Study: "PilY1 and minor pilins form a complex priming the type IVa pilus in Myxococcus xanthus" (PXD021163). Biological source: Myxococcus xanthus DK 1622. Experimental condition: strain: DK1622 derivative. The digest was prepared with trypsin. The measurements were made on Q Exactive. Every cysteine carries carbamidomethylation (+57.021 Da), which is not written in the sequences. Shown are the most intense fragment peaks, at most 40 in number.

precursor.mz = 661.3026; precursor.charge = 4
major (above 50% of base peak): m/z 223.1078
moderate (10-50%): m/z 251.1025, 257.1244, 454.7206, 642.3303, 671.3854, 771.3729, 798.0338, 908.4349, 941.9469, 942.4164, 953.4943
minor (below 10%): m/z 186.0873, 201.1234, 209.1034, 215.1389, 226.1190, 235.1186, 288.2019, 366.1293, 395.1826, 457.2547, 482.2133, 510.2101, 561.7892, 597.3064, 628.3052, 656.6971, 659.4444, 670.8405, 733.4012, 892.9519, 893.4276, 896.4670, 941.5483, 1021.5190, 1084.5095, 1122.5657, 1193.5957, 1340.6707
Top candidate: SYDWAHPGECVFATLHEGQGGAPR, 99%
Formula: C116H164N34O36S
Precursor mass error: +1.7 ppm
From protein: Uncharacterized protein (MXAN_5884, Q1D002)
Protein's organism: Myxococcus xanthus
Measured neutral mass: 2641.181 Da
Residues whose order the peaks leave open: S1-Y2, W4-H6, G8-V11, G18-Q19, G20-R24
Annotated peaks: 223.1078 = a2; 941.9469 = y18++; 771.3729 = y8; 642.3303 = y7; 908.4349 = y9; 454.7206 = y9++; 251.1025 = b2; 798.0338 = y22+++; 510.2101 = int. DWAH; 670.8405 = y13++; 1021.5190 = y10; 186.0873 = int. GQ; 1122.5657 = y11; 395.1826 = int. WAH; 235.1186 = int. HP; 366.1293 = b3; 209.1034 = int. AH; 561.7892 = y11++; 457.2547 = y5; 597.3064 = y12++; 215.1389 = int. TL; 628.3052 = y18+++; 1340.6707 = y13; 226.1190 = int. GAP; 893.4276 = y17++; 1193.5957 = y12